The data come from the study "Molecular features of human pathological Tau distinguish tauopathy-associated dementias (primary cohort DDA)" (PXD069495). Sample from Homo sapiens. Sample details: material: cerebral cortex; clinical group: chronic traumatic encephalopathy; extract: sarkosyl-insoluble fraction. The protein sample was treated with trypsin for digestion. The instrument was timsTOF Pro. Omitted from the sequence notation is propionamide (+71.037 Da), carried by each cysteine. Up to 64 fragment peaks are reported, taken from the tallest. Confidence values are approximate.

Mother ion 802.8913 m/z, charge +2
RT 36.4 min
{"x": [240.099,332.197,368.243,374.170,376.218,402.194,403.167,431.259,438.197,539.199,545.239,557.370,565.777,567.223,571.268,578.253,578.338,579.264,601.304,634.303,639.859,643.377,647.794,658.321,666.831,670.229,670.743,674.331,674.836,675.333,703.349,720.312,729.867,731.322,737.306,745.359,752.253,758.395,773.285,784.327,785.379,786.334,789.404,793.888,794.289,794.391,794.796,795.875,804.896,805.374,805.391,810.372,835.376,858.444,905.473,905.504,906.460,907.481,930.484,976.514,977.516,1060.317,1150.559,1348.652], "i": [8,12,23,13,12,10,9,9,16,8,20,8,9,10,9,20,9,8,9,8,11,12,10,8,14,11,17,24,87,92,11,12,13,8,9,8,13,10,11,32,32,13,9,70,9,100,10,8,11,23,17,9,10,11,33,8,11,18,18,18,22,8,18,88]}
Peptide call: QQPTCATPEFVQGK
P(correct): 0.99
Modified residues: only the fixed ones | Explained intensity: 56% | Bond coverage: 7 of 13 | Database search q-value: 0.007 | Organism: Homo sapiens
Matched peaks: 240.099 b2-NH3, 332.197 y3, 374.170 int PEF, 431.259 y4, 438.197 b4-NH3, 545.239 int PTCAT, 578.338 y5, 601.304 int PEFVQ, 658.321 int PEFVQG, 674.836 y12^2, 675.333 y12^2 iso1, 729.867 y13-H2O^2, 784.327 b7-NH3, 793.888 parent-H2O^2, 794.391 parent-NH3^2, 905.473 y8, 976.514 y9, 977.516 y9 iso1, 1150.559 y10, 1348.652 y12